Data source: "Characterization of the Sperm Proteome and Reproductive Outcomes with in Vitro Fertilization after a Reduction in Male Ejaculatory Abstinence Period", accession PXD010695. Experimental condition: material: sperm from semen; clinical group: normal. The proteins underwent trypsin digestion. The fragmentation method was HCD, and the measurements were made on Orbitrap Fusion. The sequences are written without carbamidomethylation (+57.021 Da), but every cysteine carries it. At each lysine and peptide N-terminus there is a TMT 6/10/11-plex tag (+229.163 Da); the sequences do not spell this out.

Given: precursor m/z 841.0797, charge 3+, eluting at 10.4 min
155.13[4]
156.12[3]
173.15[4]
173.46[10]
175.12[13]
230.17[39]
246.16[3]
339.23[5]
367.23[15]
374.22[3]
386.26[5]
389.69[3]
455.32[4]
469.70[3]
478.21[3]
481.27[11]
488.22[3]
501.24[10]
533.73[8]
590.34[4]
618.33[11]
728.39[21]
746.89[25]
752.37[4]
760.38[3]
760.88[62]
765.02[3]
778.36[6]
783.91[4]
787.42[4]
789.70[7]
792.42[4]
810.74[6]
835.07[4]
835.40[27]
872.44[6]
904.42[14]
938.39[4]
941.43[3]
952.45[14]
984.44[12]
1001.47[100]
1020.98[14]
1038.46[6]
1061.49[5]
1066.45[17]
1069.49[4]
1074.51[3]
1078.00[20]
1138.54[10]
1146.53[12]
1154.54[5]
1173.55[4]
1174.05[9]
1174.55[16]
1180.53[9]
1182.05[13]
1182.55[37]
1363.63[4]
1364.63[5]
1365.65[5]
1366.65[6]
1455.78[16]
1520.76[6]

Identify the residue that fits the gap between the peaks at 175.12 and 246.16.
The peaks are 71.04 apart, matching alanine (A) with residue mass 71.04.

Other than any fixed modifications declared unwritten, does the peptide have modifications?
No, there is none to report.

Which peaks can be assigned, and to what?
y_1 175.12, y_2 246.16, y_3 374.22, y_7 904.42, y_8 1001.47, y_8^2 501.24, y_10 1455.78, y_10^2 728.39, y_11^2 792.42, y_12^2 872.44, y_13^2 952.45, y_14^2 1020.98, y_15^2 1078.00, b_1 367.23, b_2 481.27, b_3 618.33, b_4 778.36, b_4^2 389.69, b_5 938.39, b_5^2 469.70, b_6 1066.45, b_6^2 533.73, b_8 1520.76, b_8^2 760.88, b_13^2 1074.51, b_14^2 1138.54, b_15^2 1174.05, y_8-NH3 984.44, y_11-NH3^2 783.91, y_15-NH3^2 1069.49, b_8-NH3^2 752.37, a_1 339.23, a_3 590.34, a_6 1038.46, precursor-H2O^3 835.07, precursor-NH3^3 835.40, int(PK) 455.32, cleaved tag 230.17, b_15^2 isotope 1174.55

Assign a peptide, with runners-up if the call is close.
{"HNHCCQPKPPCCIQAR": "99%"}

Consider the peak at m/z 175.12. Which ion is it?
Ion y_1 is the peak at m/z 175.12: the last residue (R), charge 1+.